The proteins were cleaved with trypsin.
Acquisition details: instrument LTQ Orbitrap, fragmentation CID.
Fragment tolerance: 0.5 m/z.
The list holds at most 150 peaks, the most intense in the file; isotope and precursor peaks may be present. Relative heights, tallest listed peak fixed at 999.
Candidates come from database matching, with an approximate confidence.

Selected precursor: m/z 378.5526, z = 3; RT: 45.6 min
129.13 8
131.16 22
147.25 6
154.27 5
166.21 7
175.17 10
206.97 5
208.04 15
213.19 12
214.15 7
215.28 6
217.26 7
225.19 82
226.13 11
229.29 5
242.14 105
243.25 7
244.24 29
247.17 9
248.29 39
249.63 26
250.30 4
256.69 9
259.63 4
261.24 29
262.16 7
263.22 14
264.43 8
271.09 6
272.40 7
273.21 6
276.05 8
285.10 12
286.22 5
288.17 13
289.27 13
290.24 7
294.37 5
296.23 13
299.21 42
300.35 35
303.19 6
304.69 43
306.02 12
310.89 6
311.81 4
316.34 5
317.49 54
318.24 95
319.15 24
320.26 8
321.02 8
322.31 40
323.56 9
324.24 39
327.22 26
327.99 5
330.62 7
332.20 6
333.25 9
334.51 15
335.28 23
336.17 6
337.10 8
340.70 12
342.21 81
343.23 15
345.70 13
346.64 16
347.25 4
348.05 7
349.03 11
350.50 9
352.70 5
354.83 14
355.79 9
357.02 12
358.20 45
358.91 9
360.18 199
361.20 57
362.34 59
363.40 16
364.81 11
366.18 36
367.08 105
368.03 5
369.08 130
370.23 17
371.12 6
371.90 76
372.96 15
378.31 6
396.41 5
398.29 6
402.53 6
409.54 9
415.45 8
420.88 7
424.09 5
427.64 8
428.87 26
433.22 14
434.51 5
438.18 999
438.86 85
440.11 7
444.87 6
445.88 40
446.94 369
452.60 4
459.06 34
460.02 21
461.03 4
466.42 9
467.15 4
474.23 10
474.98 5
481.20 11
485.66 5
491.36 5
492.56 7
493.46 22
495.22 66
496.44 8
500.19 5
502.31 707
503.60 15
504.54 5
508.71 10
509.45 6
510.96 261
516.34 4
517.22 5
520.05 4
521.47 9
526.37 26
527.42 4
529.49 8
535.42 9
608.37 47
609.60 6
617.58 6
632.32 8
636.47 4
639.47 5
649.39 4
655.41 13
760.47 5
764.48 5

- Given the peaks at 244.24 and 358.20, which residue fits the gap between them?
  The gap amounts to 113.96; the matching residue is asparagine (N) at residue mass 114.04.

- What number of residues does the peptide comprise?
  The peptide has 10 residues.

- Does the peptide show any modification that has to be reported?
  No, none to report.

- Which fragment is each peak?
  225.19 is b2-NH3, 242.14 is b2, 244.24 is y2, 304.69 is y5^2, 342.21 is a3, 358.20 is y3, 445.88 is b8^2, 446.94 is y8^2, 495.22 is y4, 510.96 is y9^2, 526.37 is b5, 527.42 is b5 isotope, 608.37 is y5

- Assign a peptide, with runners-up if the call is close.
  IQQGVLHNPK, firm, 99%

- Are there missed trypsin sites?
  Missed cleavages: none.

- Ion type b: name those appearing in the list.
  b2, b5 and b8.

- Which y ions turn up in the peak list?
  y2, y3, y4, y5, y8 and y9.